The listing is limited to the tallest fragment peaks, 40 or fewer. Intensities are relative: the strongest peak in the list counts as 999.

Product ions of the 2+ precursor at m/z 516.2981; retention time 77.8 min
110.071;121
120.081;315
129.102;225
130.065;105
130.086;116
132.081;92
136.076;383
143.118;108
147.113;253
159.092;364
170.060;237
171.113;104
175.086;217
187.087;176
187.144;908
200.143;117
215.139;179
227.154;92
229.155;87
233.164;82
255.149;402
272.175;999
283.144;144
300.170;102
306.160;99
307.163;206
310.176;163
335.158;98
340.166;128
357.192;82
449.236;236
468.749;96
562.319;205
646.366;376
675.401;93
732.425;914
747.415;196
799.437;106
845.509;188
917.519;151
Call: WIGLLGSASK 99%
Chemical formula: C48H78N12O13
Error: +0.5 ppm
Bond coverage: 6 of 9
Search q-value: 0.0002
Taxon: Phaffia rhodozyma
Precursor neutral mass: 1030.582 Da
Residues the ladder does not order: G6-S9
Fragment annotation: 129.102 is y1-H2O, 130.086 is y1-NH3, 147.113 is y1, 159.092 is imm(W), 272.175 is a2, 300.170 is b2, 357.192 is b3, 449.236 is y5, 562.319 is y6, 675.401 is y7, 732.425 is y8, 845.509 is y9

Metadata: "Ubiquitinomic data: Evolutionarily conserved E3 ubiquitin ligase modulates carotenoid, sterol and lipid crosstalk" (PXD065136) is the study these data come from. Organism: Phaffia rhodozyma. Sample conditions: strain: CBS 6938; material: cells; time: 12 h culture; extract: K-ε-GG ubiquitin remnant peptide enrichment. Protein digestion was performed with trypsin. Acquired on Q Exactive HF-X with HCD.